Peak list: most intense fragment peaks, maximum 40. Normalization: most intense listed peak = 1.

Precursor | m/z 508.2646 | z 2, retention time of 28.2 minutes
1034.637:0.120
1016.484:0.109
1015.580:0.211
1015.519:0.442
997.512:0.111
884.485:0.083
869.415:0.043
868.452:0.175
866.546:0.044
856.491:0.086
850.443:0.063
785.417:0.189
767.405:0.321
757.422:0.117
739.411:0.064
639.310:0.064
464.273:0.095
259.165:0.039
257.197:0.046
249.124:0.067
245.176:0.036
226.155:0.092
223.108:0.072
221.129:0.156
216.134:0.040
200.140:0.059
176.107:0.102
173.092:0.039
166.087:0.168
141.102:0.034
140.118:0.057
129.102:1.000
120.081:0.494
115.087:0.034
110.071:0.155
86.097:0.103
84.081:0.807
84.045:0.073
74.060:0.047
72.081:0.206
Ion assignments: 84.08 imm K-17, 120.08 imm F, 1015.52 precursor, 767.41 y7, 868.45 y8, 166.09 y1, 221.13 a2, 223.11 y2, 249.12 b2, 639.31 y6, 850.44 b8, 74.06 imm T
Interpretation: FTKKSNSGF
Certainty: almost certain, 99%
Molecular formula: C46H70N12O14
Monoisotopic mass: 1014.5134 Da
Intensity explained: 46%
Backbone bonds with an ion: 5 of 8
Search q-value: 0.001
Species: Homo sapiens
Measured neutral mass: 1014.515 Da
Stretches of unproven order: K4-S7

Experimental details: The study's record names Homo sapiens and Human immunodeficiency virus 1. Sample conditions: strain: CD4.221-C*12:02; material: B lymphoblastoid cells; treatment: HIV-1 NL4-3 PolV472A infection; genotype: virus Pol V472A mutant; time: 3 days post infection; extract: HLA class I peptides (W6/32 immunoprecipitation); fraction: even fraction pool. No protease step here; the peptides were measured undigested. Tandem mass spectra were obtained on Q Exactive HF.